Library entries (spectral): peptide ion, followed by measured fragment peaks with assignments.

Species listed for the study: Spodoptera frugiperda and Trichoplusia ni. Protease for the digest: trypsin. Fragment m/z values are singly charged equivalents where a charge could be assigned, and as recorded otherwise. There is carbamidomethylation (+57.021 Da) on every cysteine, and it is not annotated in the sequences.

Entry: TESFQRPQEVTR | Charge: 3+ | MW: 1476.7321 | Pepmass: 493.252
Peak m/z & Intensity & assignment \\
120.08 & 3 & immonium F \\
140.07 & 3 &  \\
168.07 & 2 &  \\
175.12 & 3 & y1 \\
185.09 & 2 &  \\
185.17 & 1 &  \\
203.10 & 16 & a2 \\
207.11 & 12 & SF-CO internal \\
231.10 & 7 & b2 \\
235.11 & 2 & SF internal \\
375.24 & 1 & y3 \\
498.77 & 1 & y8-NH3 2+ \\
519.27 & 1 & SFQR internal \\
612.29 & 2 &  \\
729.39 & 7 & y6 \\
772.44 & 2 &  \\
860.42 & 2 &  \\
873.42 & 2 &  \\
877.45 & 3 &  \\
885.49 & 3 & y7 \\
985.60 & 5 &  \\
1013.55 & 8 & y8 \\
1040.51 & 3 &  \\
1127.55 & 10 &  \\
1160.62 & 13 & y9 \\
1224.56 & 6 &  \\
1229.63 & 5 &  \\
1241.58 & 26 &  \\
1247.65 & 100 & y10 \\
1358.68 & 7 & y11-H2O \\
1376.69 & 15 & y11 \\
1416.68 & 2 &  \\
Certainty: 0.99

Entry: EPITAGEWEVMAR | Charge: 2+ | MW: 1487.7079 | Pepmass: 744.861
Peak m/z & Intensity & assignment \\
175.12 & 11 & y1 \\
181.10 & 5 &  \\
183.15 & 5 &  \\
187.14 & 5 & IT-CO internal \\
197.13 & 7 & IT-H2O internal \\
199.11 & 7 & a2 \\
209.09 & 8 & b2-H2O \\
215.14 & 5 & IT internal \\
227.10 & 6 & b2 \\
294.18 & 7 &  \\
310.10 & 5 &  \\
371.24 & 21 &  \\
377.20 & 6 & y3 \\
405.21 & 29 &  \\
423.22 & 9 & b4-H2O \\
458.20 & 7 &  \\
476.26 & 14 &  \\
531.25 & 5 &  \\
559.25 & 6 &  \\
587.24 & 11 &  \\
605.31 & 7 & y5 \\
623.33 & 5 &  \\
630.29 & 4 &  \\
658.28 & 14 &  \\
699.31 & 7 &  \\
700.29 & 5 &  \\
701.32 & 10 &  \\
715.30 & 11 &  \\
717.32 & 100 &  \\
727.30 & 48 &  \\
791.39 & 26 & y6 \\
920.43 & 12 & y7 \\
951.46 & 10 &  \\
977.45 & 81 & y8 \\
979.45 & 11 &  \\
1048.49 & 59 & y9 \\
1149.54 & 59 & y10 \\
1151.53 & 8 &  \\
1177.55 & 26 &  \\
1262.61 & 16 & y11 \\
Certainty: 0.99